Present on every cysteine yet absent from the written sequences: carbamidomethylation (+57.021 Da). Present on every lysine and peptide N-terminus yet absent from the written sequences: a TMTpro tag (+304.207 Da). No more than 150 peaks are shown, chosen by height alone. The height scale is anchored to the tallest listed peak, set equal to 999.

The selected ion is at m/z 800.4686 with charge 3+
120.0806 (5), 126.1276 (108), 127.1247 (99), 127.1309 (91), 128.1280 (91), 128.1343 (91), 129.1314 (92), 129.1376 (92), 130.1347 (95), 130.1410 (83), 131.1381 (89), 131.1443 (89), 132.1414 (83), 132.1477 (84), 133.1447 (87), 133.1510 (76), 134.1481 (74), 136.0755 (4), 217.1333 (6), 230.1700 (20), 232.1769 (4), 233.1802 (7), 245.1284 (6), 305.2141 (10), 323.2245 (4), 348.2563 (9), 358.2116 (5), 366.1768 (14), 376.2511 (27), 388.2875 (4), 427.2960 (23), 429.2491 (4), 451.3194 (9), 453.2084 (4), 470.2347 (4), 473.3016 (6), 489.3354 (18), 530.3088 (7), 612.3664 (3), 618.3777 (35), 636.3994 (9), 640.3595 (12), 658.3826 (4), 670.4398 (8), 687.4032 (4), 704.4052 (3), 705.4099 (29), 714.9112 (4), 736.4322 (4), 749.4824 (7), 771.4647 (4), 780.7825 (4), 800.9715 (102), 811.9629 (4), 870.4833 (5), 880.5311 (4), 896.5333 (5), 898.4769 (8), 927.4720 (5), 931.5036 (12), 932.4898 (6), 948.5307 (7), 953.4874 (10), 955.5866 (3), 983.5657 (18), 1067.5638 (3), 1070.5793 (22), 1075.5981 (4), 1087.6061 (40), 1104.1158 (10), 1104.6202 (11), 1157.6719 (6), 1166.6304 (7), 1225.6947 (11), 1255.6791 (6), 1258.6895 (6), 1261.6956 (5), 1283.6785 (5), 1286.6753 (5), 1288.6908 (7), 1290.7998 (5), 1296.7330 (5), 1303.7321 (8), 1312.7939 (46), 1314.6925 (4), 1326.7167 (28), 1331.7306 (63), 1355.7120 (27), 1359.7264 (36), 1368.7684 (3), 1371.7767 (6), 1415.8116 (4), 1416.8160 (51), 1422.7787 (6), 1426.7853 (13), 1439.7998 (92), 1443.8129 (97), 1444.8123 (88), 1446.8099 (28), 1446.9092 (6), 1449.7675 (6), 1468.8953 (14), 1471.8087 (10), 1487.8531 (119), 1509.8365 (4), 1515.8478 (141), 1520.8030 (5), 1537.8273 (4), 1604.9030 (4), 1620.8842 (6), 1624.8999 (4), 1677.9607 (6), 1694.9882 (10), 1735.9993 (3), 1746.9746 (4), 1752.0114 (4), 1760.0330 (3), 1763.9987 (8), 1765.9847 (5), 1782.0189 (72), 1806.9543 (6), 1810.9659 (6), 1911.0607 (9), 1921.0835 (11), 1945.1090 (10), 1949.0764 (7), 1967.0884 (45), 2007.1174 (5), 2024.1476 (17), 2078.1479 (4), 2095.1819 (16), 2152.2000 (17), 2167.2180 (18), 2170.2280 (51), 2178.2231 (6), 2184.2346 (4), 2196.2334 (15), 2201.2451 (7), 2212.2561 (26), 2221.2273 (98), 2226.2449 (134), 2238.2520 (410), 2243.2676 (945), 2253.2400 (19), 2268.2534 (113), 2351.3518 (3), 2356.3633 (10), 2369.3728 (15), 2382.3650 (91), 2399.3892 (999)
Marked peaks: no ion series assigned
Putative peptide: no reliable match

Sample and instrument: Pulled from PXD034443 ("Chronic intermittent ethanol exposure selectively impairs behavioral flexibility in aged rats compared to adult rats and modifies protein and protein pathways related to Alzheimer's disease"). Organism: Rattus norvegicus. Conditions of this sample: material: hippocampus; time: young adult (8 weeks old at start); tmt mix: ethanol gavage and water gavage rats; fraction: 17. The protein sample was treated with trypsin for digestion. Spectra were acquired on Q Exactive HF.